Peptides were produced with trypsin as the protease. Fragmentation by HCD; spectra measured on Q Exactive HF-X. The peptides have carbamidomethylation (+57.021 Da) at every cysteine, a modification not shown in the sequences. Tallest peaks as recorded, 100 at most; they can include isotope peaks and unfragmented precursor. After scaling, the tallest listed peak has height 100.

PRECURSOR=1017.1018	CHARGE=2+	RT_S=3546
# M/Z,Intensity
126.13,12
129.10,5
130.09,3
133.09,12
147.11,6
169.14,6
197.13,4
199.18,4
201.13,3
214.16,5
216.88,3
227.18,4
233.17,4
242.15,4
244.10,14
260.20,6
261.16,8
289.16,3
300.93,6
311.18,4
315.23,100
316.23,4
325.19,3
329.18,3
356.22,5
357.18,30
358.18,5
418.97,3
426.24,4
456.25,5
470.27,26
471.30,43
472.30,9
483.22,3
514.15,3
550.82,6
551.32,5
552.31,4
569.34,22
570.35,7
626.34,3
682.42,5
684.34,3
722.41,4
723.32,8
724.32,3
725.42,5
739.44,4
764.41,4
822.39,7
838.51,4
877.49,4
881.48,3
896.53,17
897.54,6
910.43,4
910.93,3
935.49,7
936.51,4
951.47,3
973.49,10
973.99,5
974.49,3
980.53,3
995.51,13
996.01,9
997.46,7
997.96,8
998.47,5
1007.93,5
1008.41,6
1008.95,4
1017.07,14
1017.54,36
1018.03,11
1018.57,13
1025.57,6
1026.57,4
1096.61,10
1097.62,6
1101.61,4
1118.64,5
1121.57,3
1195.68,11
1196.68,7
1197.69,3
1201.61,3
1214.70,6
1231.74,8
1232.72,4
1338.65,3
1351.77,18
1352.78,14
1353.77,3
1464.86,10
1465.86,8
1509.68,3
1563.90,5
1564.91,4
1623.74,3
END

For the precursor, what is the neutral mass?
Result 2032.189 Da; calc: (m/z − 1.00728) × 2.

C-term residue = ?
K = lysine.

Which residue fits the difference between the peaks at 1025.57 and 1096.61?
Observed 71.04, residue mass 71.04, matched to alanine (A).

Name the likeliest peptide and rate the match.
NELLVIGVVAEPTQVPLNK (99%)

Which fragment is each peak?
147.11 = y1 | 261.16 = y2 | 471.30 = y4 | 896.53 = y8 | 1025.57 = y9 | 1096.61 = y10 | 1195.68 = y11 | 1351.77 = y13 | 1464.86 = y14 | 244.10 = b2 | 357.18 = b3 | 470.27 = b4 | 569.34 = b5 | 682.42 = b6 | 739.44 = b7 | 838.51 = b8 | 129.10 = y1-H2O | 130.09 = y1-NH3 | 552.31 = b5-NH3 | 722.41 = b7-NH3 | 329.18 = a3 | 325.19 = internal-QVP | 356.22 = internal-ELL | 426.24 = internal-PTQV | 358.18 = b3 13C | 472.30 = y4 13C | 1097.62 = y10 13C | 1196.68 = y11 13C | 1197.69 = y11 13C2 | 1352.78 = y13 13C | 1353.77 = y13 13C2 | 1465.86 = y14 13C

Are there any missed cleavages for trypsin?
Missed sites: 0.

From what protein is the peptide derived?
Carbonic anhydrase (CKN69_10070, A0A5F0MC19, Carnobacterium divergens), residues 123 to 141 (shared; other genes: 1).

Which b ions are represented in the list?
b2, b3, b4, b5, b6, b7 and b8.